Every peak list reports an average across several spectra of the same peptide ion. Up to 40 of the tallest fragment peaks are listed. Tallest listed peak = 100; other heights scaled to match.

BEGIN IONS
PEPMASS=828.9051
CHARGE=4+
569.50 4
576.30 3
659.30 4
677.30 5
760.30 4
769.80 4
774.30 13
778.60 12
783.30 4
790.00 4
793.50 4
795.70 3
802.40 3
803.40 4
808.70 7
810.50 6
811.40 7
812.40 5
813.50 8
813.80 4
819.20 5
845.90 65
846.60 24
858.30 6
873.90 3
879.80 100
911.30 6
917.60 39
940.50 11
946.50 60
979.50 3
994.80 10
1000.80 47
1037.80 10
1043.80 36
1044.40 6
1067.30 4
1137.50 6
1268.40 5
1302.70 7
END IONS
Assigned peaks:
810.50  y7
1137.50  y10 +PET
845.90  y23+++
879.80  y24+++ +T
917.60  y25+++ +L
1043.80  y28+++ +EYS
677.30  b6
778.60  b7 +T
659.30  b6-H2O
760.30  b7-H2O
946.50  b9 or y17++
994.80  y27-H2O+++ or y27-NH3+++
1000.80  y27+++ or b18-H2O++
Match: LAEYSLTPAQM(ox)TVM(ox)QAIHSAPETNEGVHVR - 0.90
Chemical formula: C141H226N40O48S2
Calculated monoisotopic mass: 3311.5915 Da
Explained intensity: 70%
Cleavages seen: 6 of 29
Source protein: Replication factor A protein 2 (ssb2, Q92373)
Stretches of unproven order: L1-A2, E3-S5, P8-A20, P21-T23, N24-R30

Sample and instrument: Sampled organism(s): Schizosaccharomyces pombe. The method of fragmentation was CID. Low-resolution MS/MS; allow 0.5 m/z on fragment masses.